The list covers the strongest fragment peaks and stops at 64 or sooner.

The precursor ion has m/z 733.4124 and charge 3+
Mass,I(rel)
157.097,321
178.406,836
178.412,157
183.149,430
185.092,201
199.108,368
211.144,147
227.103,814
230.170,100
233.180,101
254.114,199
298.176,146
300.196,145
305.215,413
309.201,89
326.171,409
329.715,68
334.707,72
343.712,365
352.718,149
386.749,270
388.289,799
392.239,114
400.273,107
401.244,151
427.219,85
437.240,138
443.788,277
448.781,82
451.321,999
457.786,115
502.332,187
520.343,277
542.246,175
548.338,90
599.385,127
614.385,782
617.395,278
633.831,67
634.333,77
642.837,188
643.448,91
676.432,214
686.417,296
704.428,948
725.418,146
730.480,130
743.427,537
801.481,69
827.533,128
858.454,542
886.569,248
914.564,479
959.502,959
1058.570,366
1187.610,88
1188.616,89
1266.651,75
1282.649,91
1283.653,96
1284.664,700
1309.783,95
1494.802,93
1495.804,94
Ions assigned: 157.10 a_2, 183.15 internal PL-CO, 185.09 b_2, 199.11 internal PE-CO, 211.14 internal PL, 227.10 internal PE, 254.11 b_3-H2O, 305.22 tag ion, 326.17 internal PEV, 343.71 b_4-H2O^2, 352.72 b_4^2, 392.24 b_5-H2O^2, 401.24 b_5^2, 427.22 internal PEVT, 437.24 internal PLPE, 448.78 b_6-H2O^2, 451.32 y_1, 457.79 b_6^2, 502.33 internal SK(tmtpro)-H2O, 520.34 internal SK(tmtpro), 542.25 internal PEVTD, 599.39 internal PSK(tmtpro)-H2O, 614.39 y_2, 617.40 internal PSK(tmtpro), 633.83 y_8-H2O^2, 634.33 y_8-H2O^2 isotope, 642.84 y_8^2, 643.45 internal K(tmtpro)PL, 676.43 a_4, 686.42 b_4-H2O, 704.43 b_4, 725.42 y_3-H2O, 730.48 internal SK(tmtpro)PL, 743.43 y_3, 801.48 b_5, 827.53 internal PSK(tmtpro)PL, 858.45 y_4, 886.57 a_6, 914.56 b_6, 959.50 y_5, 1058.57 y_6, 1187.61 y_7, 1188.62 y_7 isotope, 1266.65 y_8-H2O, 1284.66 y_8, 1494.80 y_10, 1495.80 y_10 isotope
What it could be:
1. SPSK(tmtpro)PLPEVTDEYK(tmtpro)	0.98
Calculated monoisotopic mass: 2197.2127 Da | Precursor mass error: +1.2 ppm | Intensity explained: 80% | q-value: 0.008 | Measured neutral mass: 2197.215 Da | Order not fixed by the main ion series: S1-P2, S3-K4

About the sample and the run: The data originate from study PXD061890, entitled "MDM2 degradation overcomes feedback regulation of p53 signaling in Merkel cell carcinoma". Species sampled: Homo sapiens. Protease for the digest: trypsin. Measured on Orbitrap Fusion Lumos (HCD).